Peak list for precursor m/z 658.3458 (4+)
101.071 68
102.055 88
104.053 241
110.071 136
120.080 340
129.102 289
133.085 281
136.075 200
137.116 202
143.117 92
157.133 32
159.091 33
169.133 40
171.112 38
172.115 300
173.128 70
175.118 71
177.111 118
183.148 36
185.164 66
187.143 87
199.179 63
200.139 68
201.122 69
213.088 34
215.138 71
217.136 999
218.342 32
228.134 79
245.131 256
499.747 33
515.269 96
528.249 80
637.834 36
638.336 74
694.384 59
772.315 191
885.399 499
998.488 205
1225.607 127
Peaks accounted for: 175.118: y1; 528.249: y4; 772.315: y6; 885.399: y7; 998.488: y8; 499.747: y8^2+; 1225.607: y10; 245.131: b2; 217.136: a2; 187.143: internal TL-CO; 200.139: internal IN-CO; 215.138: internal TL; 228.134: internal IN; 101.071: imm Q; 102.055: imm E; 104.053: imm M; 110.071: imm H; 120.080: imm F
Assignment: MIVGTLKGFDQTINLILDESHER selected as M+1 0.90
Calculated monoisotopic mass: 2628.3581 Da | Backbone bonds with an ion: 7 of 22 | Source protein: U6 snRNA-associated Sm-like protein LSm8 (LSM8, O95777) | Residues: 22-44 | Neutral mass: 2629.354 Da (M+1 peak) | Residues whose order the peaks leave open: M1-I2, V3-I13, N14-L15, D18-E19, S20-E22

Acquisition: Organism(s): Homo sapiens. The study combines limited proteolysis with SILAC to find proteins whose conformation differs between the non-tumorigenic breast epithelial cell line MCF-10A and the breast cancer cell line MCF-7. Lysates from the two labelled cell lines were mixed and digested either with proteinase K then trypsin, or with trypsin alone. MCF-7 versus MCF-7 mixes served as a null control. Recorded for this sample: material: cell lysate; method: SILAC, Q Exactive; silac pair: MCF-10A vs MCF-7. The sample was digested using trypsin. Fragmented by HCD.